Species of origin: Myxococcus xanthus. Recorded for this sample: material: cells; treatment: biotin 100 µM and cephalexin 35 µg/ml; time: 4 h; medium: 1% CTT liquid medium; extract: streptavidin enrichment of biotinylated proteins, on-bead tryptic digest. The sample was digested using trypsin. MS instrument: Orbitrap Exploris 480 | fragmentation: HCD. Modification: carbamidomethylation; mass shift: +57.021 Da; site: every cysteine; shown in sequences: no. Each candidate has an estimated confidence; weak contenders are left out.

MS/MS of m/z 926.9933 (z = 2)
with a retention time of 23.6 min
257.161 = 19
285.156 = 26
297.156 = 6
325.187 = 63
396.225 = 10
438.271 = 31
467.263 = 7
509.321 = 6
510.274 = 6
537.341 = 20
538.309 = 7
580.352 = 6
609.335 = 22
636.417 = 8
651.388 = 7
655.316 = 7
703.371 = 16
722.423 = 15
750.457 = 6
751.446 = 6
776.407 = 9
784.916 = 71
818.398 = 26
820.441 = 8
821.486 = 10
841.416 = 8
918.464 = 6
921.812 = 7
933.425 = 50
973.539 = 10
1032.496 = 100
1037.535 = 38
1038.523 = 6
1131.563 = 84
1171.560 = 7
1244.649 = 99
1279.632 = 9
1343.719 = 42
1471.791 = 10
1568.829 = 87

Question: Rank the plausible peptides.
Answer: AAAAPQVLVVDDTEQVAR
Posterior probability: 0.99

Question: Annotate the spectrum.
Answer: 257.16 (a4+), 285.16 (b4+), 297.16 (internal APQ), 325.19 (internal PQV), 396.23 (internal APQV), 438.27 (internal PQVL), 510.27 (b6+), 537.34 (internal PQVLV), 609.34 (b7+), 703.37 (y6+), 722.42 (b8+), 776.41 (y14-NH3++), 784.92 (y14++), 818.40 (y7+), 820.44 (y15++), 821.49 (b9+), 933.43 (y8+), 1032.50 (y9+), 1131.56 (y10+), 1244.65 (y11+), 1343.72 (y12+), 1471.79 (y13+), 1568.83 (y14+)

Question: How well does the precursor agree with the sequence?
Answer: Calculation gives m/z 926.9918, hence an error of +1.6 ppm.

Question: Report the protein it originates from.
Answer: Response regulator (HNV28_33440, A0A7Y4MUZ9), residues 124 to 141; number of other genes with the same peptide: 2.

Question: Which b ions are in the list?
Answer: b4, b6, b7, b8 and b9.